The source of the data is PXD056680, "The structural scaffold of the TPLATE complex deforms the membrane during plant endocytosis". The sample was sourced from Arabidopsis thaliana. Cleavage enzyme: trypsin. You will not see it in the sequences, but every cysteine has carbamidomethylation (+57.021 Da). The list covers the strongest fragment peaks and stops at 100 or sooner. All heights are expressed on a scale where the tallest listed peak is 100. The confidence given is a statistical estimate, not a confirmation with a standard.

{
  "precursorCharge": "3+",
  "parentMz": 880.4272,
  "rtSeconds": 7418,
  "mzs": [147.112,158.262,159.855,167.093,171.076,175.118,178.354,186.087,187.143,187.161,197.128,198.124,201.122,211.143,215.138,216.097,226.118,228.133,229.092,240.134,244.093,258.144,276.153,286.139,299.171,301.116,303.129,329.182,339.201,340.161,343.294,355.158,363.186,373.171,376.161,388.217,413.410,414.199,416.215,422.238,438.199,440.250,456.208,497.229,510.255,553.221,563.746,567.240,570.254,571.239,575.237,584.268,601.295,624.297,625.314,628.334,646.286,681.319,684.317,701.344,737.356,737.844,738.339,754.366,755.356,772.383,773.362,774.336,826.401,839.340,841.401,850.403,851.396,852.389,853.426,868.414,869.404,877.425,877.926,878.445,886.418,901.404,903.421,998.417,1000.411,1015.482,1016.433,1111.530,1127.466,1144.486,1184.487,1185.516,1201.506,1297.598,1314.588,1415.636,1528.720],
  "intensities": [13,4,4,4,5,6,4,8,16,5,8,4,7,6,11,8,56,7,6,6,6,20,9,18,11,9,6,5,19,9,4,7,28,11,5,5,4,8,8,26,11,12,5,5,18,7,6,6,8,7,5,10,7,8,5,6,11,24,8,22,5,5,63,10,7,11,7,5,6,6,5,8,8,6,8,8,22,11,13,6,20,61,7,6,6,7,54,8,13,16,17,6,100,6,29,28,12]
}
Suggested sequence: DGISTNLANPQLTLGQDYGGNFSEK
Match confidence: 99%
Competing matches: nothing close
Molecular formula: C113H175N31O42; Theoretical neutral mass: 2638.2511 Da; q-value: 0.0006
Ions assigned: y11+ at 1201.506; y7+ at 738.339; y8+ at 901.404; int. PQ at 226.118; y9+ at 1016.433; y12+ at 1314.588; y13+ at 1415.636; y3+ at 363.186; y6+ at 681.319; b7+ at 701.344; b9-NH3+ at 869.404; a3+ at 258.144; b9+ at 886.418; int. PQL at 339.201; b3+ at 286.139; y4+ at 510.255; y11-NH3+ at 1184.487; int. LT-CO at 187.143; y10+ at 1144.486; y16++ 13C at 877.926; y10-NH3+ at 1127.466; y1+ at 147.112; int. PQLT at 440.250; y14+ at 1528.720; int. LT at 215.138; int. NLA at 299.171; y16++ at 877.425; b8+ at 772.383; b4+ at 373.171; b8-H2O+ at 754.366; int. NPQ at 340.161; y2+ at 276.153; int. GQD at 301.116; y5+ at 624.297; int. TN at 216.097; b7-NH3+ at 684.317; int. AN at 186.087; b6-H2O+ at 570.254; b11+ at 1111.530; int. ISTN at 416.215; b9-H2O+ at 868.414; int. LGQD at 414.199; int. LT-H2O at 197.128; int. IS at 201.122; b8-NH3+ at 755.356; int. NL at 228.133; b4-H2O+ at 355.158; b6-NH3+ at 571.239; int. GGN at 229.092; y10-H2O++ at 563.746; int. QD at 244.093; int. STN at 303.129; y9-H2O+ at 998.417; int. TNL at 329.182; b5-H2O+ at 456.208; int. GGNF at 376.161; int. PQ-CO at 198.124